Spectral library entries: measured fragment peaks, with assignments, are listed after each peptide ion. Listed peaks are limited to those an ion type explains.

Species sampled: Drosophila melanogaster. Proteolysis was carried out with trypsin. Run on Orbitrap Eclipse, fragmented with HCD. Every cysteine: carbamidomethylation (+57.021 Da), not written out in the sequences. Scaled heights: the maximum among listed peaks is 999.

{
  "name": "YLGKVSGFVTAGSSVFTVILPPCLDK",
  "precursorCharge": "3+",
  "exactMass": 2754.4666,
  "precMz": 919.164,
  "peak_mz": [173.092, 186.123, 199.180, 201.123, 213.159, 227.174, 249.123, 249.158, 277.154, 292.129, 330.181, 348.190, 355.142, 365.185, 468.226, 517.786, 553.304, 561.338, 583.255, 590.818, 632.305, 668.848, 669.351, 711.348, 718.383, 729.359, 842.442, 852.459, 892.472, 951.527, 955.526, 1034.560, 1052.575, 1054.594, 1155.641, 1267.667, 1302.709, 1336.688],
  "y": [17, 20, 17, 24, 25, 16, 29, 25, 20, 16, 40, 19, 23, 18, 22, 31, 20, 36, 70, 26, 86, 23, 29, 65, 20, 999, 219, 68, 20, 90, 180, 17, 40, 63, 92, 18, 97, 29],
  "annotation": ["int. TA", "int. GK", "int. IL-CO", "int. VT", "int. VI", "int. IL", "int. FT", "a2", "b2", "int. SGF", "int. FVT-H2O", "int. FVT", "int. PPC", "y6^2", "int. LPPC", "b10-H2O^2", "b11-H2O^2", "b5", "int. PPCLD", "b12^2", "y5", "b14-H2O^2", "b14-H2O^2 M+1", "y6-H2O", "b15-H2O^2", "y6", "y7", "b8", "b18-NH3^2", "b9", "y8", "b10-H2O", "b10", "y9", "y10", "b13", "y11", "b14-H2O"]
}
ID confidence: 0.99

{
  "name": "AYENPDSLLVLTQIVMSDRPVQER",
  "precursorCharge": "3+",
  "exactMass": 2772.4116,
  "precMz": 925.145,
  "peak_mz": [175.119, 207.113, 212.103, 213.087, 216.098, 226.082, 235.108, 244.093, 265.119, 282.109, 293.114, 300.119, 346.140, 364.151, 392.725, 407.157, 413.203, 433.172, 478.193, 526.287, 625.356, 628.341, 665.351, 673.246, 729.380, 779.904, 784.442, 836.445, 885.979, 934.014, 942.521, 969.475, 999.063, 1042.579, 1091.582, 1100.093, 1139.614, 1148.619, 1197.131, 1199.583, 1205.641, 1261.157, 1261.655, 1270.162, 1312.665, 1440.728, 1541.771, 1654.856],
  "y": [49, 384, 13, 29, 22, 64, 233, 55, 14, 22, 37, 41, 12, 74, 22, 33, 24, 40, 43, 30, 27, 56, 14, 18, 37, 132, 117, 269, 341, 13, 395, 14, 143, 269, 15, 136, 40, 999, 38, 28, 254, 40, 78, 145, 19, 13, 21, 17],
  "annotation": ["y1", "a2", "int. NP", "int. PD", "int. EN-CO", "int. EN-H2O", "b2", "int. EN", "int. YE-CO", "int. PDS-H2O", "int. YE", "int. PDS", "b3-H2O", "b3", "y6^2", "int. YEN", "int. PDSL", "int. VMSD", "b4", "int. PDSLL", "int. PDSLLV", "y5", "y11^2", "b6-NH3", "y12^2", "y13^2", "y6", "y14^2", "y15^2", "y16-NH3^2", "y16^2", "y8-NH3", "y17^2", "y18^2", "y19-NH3^2", "y19^2", "y20-H2O^2", "y20^2", "y21-NH3^2", "y10-NH3", "y21^2", "y22-H2O^2", "y22-NH3^2", "y22^2", "y11-NH3", "y12-NH3", "y13-NH3", "y14-NH3"]
}
ID confidence: 0.99